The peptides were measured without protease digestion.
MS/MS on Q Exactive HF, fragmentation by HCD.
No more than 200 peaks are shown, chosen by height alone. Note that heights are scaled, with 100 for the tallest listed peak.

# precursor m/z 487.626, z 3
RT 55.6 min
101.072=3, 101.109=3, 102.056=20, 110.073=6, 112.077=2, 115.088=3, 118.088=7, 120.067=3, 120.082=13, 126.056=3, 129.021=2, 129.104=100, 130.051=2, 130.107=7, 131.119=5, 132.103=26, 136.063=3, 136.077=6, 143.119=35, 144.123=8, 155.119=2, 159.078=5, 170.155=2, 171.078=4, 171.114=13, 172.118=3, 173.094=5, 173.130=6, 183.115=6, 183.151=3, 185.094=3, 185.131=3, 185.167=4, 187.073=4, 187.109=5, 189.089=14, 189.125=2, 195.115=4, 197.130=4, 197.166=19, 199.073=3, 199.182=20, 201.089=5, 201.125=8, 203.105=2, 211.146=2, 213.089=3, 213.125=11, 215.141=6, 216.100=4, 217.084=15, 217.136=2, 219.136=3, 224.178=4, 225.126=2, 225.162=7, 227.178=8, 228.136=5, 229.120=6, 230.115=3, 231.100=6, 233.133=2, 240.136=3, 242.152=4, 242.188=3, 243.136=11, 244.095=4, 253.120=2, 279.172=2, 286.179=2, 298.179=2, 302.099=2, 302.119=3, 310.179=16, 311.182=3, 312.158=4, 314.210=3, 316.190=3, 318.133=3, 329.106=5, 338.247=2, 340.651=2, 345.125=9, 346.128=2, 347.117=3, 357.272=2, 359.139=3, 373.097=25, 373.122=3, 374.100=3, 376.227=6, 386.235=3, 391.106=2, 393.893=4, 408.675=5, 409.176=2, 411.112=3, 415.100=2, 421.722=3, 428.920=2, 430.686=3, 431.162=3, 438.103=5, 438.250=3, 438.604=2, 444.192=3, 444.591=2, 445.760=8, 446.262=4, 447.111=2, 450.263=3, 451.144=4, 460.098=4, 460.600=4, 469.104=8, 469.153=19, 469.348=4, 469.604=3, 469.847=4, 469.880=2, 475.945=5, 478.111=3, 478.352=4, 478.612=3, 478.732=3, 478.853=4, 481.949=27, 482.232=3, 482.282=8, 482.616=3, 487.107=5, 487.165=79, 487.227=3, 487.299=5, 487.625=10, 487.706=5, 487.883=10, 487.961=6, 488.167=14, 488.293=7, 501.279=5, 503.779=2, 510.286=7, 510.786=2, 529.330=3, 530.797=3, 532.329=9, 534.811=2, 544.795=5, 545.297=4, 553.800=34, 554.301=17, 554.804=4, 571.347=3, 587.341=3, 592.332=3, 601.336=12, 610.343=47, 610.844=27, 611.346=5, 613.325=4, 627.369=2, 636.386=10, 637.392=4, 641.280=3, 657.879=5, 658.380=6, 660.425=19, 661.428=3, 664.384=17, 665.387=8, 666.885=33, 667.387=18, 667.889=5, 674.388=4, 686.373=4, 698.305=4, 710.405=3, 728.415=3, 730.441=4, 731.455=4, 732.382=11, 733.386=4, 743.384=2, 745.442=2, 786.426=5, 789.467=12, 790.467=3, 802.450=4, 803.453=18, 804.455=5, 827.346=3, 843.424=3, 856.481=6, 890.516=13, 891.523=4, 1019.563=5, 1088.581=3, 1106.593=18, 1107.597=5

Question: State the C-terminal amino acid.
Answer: It is leucine or isoleucine (L/I).

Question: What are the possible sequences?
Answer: KLLSETEKRPFI [high, 99%]

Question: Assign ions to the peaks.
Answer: 610.343 y10++, 553.800 y9++, 666.885 y11++, 481.949 precursor-NH3+++, 610.844 y10++ iso1, 132.103 y1, 102.056 E immonium, 660.425 y5, 1106.593 y9, 667.387 y11++ iso1, 554.301 y9++ iso1, 890.516 y7, 120.082 F immonium, 789.467 y6, 601.336 y10-H2O++, 487.625 precursor+++, 532.329 y4, 445.760 y7++, 482.282 precursor-NH3+++ iso1, 510.286 y8++, 225.162 b2-NH3, 488.293 precursor+++ iso2, 376.227 y3, 487.961 precursor+++ iso1, 658.380 y11-H2O++ iso1, 1107.597 y9 iso1, 544.795 y9-H2O++, 1019.563 y8, 611.346 y10++ iso2, 501.279 y8-H2O++, 657.879 y11-H2O++, 667.889 y11++ iso2, 554.804 y9++ iso2, 891.523 y7 iso1, 224.178 b2-H2O, 545.297 y9-H2O++ iso1, 446.262 y7++ iso1, 1088.581 y9-H2O, 790.467 y6 iso1, 529.330 int. KRPF, 386.235 y6-H2O++, 318.133 int. SET, 482.616 precursor-NH3+++ iso2, 242.188 b2, 571.347 b5, 314.210 int. LLS, 661.428 y5 iso1, 101.109 a1, 279.172 y2, 338.247 b3-NH3, 510.786 y8++ iso1, 534.811 b9-NH3++, 286.179 b5++

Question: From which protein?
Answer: Transcription factor SOX-2 (SOX2, P48431), residues 80 to 91.

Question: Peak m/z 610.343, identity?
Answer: The peak at m/z 610.343 belongs to y10++, i.e. the last 10 residues (LSETEKRPFI), charge 2+.

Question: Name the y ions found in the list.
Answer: y1, y2, y3, y4, y5, y6, y7, y8, y9, y10 and y11.

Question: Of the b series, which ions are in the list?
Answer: b2 and b5.